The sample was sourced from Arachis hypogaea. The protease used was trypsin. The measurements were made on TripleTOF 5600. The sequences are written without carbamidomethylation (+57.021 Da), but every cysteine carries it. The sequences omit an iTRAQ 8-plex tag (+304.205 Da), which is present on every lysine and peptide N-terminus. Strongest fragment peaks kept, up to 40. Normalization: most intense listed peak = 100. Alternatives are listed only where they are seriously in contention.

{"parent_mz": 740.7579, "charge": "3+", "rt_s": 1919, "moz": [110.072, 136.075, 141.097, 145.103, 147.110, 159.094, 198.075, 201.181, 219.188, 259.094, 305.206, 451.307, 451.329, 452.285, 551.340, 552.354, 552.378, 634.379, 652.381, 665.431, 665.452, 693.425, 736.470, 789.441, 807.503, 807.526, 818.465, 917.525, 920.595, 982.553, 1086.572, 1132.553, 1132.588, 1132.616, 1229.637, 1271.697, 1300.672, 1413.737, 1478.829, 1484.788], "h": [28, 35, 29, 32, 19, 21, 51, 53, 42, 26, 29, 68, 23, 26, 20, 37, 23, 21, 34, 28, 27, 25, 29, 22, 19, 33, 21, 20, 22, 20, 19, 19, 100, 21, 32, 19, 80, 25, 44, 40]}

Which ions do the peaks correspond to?
110.07 = imm. H; 451.31 = y1; 452.29 = b1; 551.34 = b2; 552.35 = y2; 634.38 = b3-H2O; 652.38 = b3; 665.45 = y3; 736.47 = y4; 789.44 = b4; 807.53 = y5; 920.60 = y6; 1132.59 = b7; 1229.64 = b8; 1300.67 = b9; 1413.74 = b10; 1484.79 = b11

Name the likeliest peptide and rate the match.
FVTHIDDPAIAALTK - 0.99

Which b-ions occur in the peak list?
b1, b2, b3, b4, b7, b8, b9, b10 and b11.